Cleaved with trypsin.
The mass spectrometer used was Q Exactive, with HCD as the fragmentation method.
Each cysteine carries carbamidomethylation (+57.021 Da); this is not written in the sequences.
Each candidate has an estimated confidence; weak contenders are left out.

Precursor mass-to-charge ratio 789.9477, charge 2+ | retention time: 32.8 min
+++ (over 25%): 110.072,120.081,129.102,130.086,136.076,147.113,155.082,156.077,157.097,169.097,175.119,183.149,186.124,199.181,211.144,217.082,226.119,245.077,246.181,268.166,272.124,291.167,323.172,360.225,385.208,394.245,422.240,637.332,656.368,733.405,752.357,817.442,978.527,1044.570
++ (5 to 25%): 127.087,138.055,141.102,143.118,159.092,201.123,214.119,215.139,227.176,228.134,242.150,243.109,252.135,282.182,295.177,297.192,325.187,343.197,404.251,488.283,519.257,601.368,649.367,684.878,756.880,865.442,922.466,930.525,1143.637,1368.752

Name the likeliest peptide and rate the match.
#1 LPGPAVNLSELQNVK (99%)

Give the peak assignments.
y1-H2O	129.102
y14²⁺	733.405
a2	183.149
internal PGPA	323.172
y1	147.113
internal PGPAV	422.240
b2	211.144
y1-NH3	130.086
internal GPA	226.119
y7	817.442
y9	1044.570
y3	360.225
b3	268.166
y2	246.181
b10	978.527
y12²⁺	656.368
y5	601.368
y8	930.525
y13	1368.752
internal PGP	252.135
y10	1143.637
b7	649.367
y4	488.283
internal GPAV	325.187
y3-NH3	343.197
y13²⁺	684.878

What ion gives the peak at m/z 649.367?
That peak, m/z 649.367, is b7: the first 7 residues (LPGPAVN), charge 1+.

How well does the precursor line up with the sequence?
Since the calculated m/z is 789.9461, the error works out to +2.0 ppm.